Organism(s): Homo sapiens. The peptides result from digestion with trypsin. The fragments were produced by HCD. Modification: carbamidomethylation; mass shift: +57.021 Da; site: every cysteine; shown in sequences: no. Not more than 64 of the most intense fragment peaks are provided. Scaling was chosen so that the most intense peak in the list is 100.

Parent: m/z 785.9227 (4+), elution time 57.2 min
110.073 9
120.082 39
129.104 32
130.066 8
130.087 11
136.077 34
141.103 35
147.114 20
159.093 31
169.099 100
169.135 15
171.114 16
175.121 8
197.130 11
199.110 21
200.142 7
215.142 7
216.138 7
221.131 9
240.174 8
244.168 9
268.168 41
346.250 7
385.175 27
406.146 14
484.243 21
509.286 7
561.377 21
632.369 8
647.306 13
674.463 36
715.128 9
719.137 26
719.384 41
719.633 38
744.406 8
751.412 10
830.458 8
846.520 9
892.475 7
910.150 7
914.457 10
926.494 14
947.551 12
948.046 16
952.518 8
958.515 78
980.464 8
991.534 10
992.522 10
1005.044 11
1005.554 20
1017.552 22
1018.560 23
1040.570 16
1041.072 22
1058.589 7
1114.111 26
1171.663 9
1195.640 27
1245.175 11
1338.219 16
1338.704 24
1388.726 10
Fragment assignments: {"imm F": 120.082, "y(1)-18": 129.104, "y(1)-17": 130.087, "imm Y": 136.077, "a(2)": 141.103, "y(1)": 147.114, "imm W": 159.093, "b(2)": 169.099, "internal PV-28": 169.135, "internal PT-28": 171.114, "internal PV": 197.130, "internal PT": 199.110, "internal KA": 200.142, "internal TL": 215.142, "internal SK": 216.138, "a(3)": 240.174, "b(3)": 268.168, "y(3)": 346.250, "internal PTGE": 385.175, "internal PTGEV": 484.243, "y(5)": 561.377, "internal PTGEVY": 647.306, "y(6)": 674.463, "y(26)(4+)": 719.137, "y(26)(4+) isotope": 719.384, "y(26)(4+) 2nd isotope": 719.633, "b(8)": 751.412, "y(22)(3+)": 830.458, "y(24)(3+)": 892.475, "b(9)": 914.457, "y(17)(2+)": 947.551, "y(17)(2+) isotope": 948.046, "y(26)(3+)": 958.515, "y(27)(3+)": 991.534, "y(18)(2+)": 1005.044, "y(18)(2+) isotope": 1005.554, "y(19)(2+)": 1040.570, "y(19)(2+) isotope": 1041.072, "y(20)(2+)": 1114.111, "y(21)(2+)": 1195.640, "y(22)(2+)": 1245.175, "y(24)(2+)": 1338.219, "y(25)(2+)": 1388.726}
Match: APVPTGEVYFADSFDRGTLSGWILSKAKK (90%)
Chemical formula: C145H222N36O42 | Monoisotopic mass: 3139.6342 Da | Mass error: +8.7 ppm | Backbone bonds with an ion: 14 of 28 | Source protein: Calnexin (CANX, P27824) | Location: 62-90 | Organism: Homo sapiens | Observed mass: 3139.662 Da